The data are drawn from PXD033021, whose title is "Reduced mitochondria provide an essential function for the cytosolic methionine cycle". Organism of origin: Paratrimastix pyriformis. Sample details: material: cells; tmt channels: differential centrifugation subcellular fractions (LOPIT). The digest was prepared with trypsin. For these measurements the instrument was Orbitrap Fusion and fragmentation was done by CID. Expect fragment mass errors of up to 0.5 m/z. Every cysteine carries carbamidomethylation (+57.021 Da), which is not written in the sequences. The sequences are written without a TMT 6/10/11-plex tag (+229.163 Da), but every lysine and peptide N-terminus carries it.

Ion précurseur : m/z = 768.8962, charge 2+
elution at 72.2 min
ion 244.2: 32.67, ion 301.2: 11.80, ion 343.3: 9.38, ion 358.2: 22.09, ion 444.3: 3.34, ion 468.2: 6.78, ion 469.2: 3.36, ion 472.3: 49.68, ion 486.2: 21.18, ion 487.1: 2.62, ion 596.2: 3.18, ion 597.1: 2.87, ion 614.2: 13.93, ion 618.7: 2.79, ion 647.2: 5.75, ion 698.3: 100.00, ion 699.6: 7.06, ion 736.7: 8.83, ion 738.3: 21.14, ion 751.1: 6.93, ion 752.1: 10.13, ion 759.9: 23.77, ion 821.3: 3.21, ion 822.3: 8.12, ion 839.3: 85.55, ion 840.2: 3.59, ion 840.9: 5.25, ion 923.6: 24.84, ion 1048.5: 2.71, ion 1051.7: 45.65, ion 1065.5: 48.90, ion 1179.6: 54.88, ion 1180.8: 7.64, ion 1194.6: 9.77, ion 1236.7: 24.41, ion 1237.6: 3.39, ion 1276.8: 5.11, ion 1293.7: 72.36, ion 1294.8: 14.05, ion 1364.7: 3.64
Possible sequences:
#1 LEPEPQQQGGPQ (secure, 99%)
PTMs: only the fixed ones
Formula: C63[13C]4H106N17[15N]O23
Mass error: -0.3 ppm
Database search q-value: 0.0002
Source protein: T-complex protein 1 subunit alpha (PAPYR_5916, A0ABQ8UGI0)
Residues: 922-933
Observed mass: 1535.778 Da
Order not fixed by the main ion series: P3-E4, P5-Q6, P11-Q12
Peak assignments:
244.2: y2
301.2: y3
358.2: y4
486.2: y5
614.2: y6
839.3: y8
1065.5: y10
1194.6: y11
343.3: b1
472.3: b2
698.3: b4
923.6: b6
1051.7: b7
1179.6: b8
1236.7: b9
1293.7: b10
468.2: y5-18
822.3: y8-17
1048.5: y10-17
1276.8: b10-17
444.3: a2
759.9: parent-18^2
487.1: y5 isotope
840.2: y8 isotope
1180.8: b8 isotope
1237.6: b9 isotope
1294.8: b10 isotope